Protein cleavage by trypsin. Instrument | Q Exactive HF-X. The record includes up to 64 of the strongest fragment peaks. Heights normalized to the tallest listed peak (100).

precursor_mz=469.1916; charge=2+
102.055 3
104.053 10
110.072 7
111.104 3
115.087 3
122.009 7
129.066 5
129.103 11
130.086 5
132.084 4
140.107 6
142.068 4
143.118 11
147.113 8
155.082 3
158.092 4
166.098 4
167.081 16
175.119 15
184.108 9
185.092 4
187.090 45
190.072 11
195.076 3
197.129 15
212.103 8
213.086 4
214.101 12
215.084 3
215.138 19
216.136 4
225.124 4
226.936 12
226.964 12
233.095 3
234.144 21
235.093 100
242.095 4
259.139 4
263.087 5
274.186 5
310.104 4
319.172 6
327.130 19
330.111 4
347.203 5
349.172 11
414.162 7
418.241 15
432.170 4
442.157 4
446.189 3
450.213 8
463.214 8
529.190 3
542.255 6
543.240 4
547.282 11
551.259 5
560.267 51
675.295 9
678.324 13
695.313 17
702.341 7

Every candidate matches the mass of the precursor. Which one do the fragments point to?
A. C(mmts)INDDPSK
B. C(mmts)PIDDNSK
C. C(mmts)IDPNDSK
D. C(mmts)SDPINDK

Choice C (C(mmts)IDPNDSK). Match counts for b and y ions: 4 for A, 3 for B, 7 for C and 1 for D.

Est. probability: 99%
Peak annotations:
122.009,a1+
129.103,y1-H2O+
130.086,y1-NH3+
147.113,y1+
216.136,y2-H2O+
234.144,y2+
235.093,a2+
263.087,b2+
327.130,DPN internal
349.172,y3+
414.162,PNDS internal
442.157,DPND internal
446.189,y4-NH3+
463.214,y4+
542.255,y5-H2O+
543.240,y5-NH3+
560.267,y5+
675.295,y6+